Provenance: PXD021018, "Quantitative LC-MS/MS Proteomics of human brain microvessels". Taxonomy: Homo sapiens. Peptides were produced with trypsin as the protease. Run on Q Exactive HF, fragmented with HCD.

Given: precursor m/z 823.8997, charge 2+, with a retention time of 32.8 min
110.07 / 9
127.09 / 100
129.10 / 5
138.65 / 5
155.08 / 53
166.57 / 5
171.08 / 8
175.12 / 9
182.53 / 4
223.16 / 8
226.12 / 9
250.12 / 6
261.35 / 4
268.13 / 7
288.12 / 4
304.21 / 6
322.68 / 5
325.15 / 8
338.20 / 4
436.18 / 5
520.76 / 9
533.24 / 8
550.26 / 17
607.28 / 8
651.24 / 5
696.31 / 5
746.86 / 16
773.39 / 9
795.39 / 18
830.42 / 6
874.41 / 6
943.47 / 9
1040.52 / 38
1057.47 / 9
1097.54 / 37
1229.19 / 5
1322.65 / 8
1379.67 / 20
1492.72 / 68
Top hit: GPP[Oxidation]GPQGPP[Oxidation]GPP[Oxidation]GPSFR
Posterior probability: 65%
Peak identities: 175.12 y1 | 773.39 y7 | 830.42 y8 | 943.47 y9 | 1040.52 y10 | 520.76 y10++ | 1097.54 y11 | 1322.65 y13 | 1379.67 y14 | 1492.72 y15 | 746.86 y15++ | 795.39 y16++ | 155.08 b2 | 268.13 b3 | 325.15 b4 | 550.26 b6 | 607.28 b7 | 874.41 b10 | 250.12 b3-H2O | 533.24 b6-NH3 | 127.09 a2 | 171.08 P[Oxidation]G internal | 226.12 PQ internal